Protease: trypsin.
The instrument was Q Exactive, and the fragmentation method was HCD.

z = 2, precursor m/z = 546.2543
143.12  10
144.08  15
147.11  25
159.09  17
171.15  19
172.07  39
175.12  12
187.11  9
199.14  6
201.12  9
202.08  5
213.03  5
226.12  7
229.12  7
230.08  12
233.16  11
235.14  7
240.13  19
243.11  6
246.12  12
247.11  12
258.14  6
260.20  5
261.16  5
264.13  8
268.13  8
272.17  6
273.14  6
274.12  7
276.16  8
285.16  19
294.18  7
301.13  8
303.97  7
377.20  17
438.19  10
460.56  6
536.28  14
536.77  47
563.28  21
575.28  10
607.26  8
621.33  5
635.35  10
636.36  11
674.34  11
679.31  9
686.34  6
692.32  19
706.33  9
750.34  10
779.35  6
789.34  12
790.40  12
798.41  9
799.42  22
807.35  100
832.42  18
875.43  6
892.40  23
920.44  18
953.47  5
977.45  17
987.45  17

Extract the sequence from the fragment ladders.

The precursor is at m/z 546.2543, its charge is 2+, and its neutral mass is 1090.494 Da.

y ions, from the C-terminus, starting at water plus a proton (19.018):
y1 147.11: +128.09 = K
y2 276.16: +129.05 = E
y3 377.20: +101.04 = T
y4 563.28: +186.08 = W
y5 692.32: +129.04 = E
y6 807.35: +115.03 = D
y7 920.44: +113.09 = L/I
y8 977.45: +57.01 = G
MH+ - last y ion: 114.05 = N

b fragments, read from the N-terminus, starting with one proton (1.007):
b2 172.07: +171.06 = a gap consistent with G + N
b3 285.16: +113.09 = L/I

Matched to NGIDEWTEK, 1090.493 Da calc. Note that the steps do not separate L from I.

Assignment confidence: 0.99
Marked peaks: a2 (144.08); y1 (147.11); imm. W (159.09); b2 (172.07); internal-ID-CO (201.12); internal-ID (229.12); y2-H2O (258.14); b3-NH3 (268.13); y2 (276.16); b3 (285.16); y3 (377.20); y4 (563.28); y5 (692.32); y6-H2O (789.34); y6 (807.35); y7 (920.44); y8 (977.45)